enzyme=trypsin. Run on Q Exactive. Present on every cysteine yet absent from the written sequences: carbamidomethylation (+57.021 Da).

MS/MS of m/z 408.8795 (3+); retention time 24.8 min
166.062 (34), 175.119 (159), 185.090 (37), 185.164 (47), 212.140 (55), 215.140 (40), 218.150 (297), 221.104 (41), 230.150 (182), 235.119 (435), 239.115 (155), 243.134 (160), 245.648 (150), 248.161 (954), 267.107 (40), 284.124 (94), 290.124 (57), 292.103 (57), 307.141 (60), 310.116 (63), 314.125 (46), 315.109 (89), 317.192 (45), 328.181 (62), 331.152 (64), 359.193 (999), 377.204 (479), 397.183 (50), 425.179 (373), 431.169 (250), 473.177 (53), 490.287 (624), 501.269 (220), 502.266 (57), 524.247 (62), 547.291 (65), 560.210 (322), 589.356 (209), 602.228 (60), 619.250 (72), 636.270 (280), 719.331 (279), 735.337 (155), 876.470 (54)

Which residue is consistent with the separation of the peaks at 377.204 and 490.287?
A difference of 113.083 is observed; it matches leucine or isoleucine (L/I), residue mass 113.084.

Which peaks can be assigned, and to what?
y2 +TK 248.161
y3 +E 377.204
y4 +I 490.287
y4++ 245.648
y5 +V 589.356
y8 +TGE 876.470
b6 636.270
b7 +V 735.337
y2-H2O 230.150
y3-H2O 359.193
b3-H2O 331.152
b6-NH3 619.250
internal-IE-CO 215.140
internal-HT-H2O 221.104
internal-PH 235.119
internal-HT 239.115
internal-IE 243.134
internal-HTGE 425.179

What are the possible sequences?
NPHTGEVIETK (prob. 99%)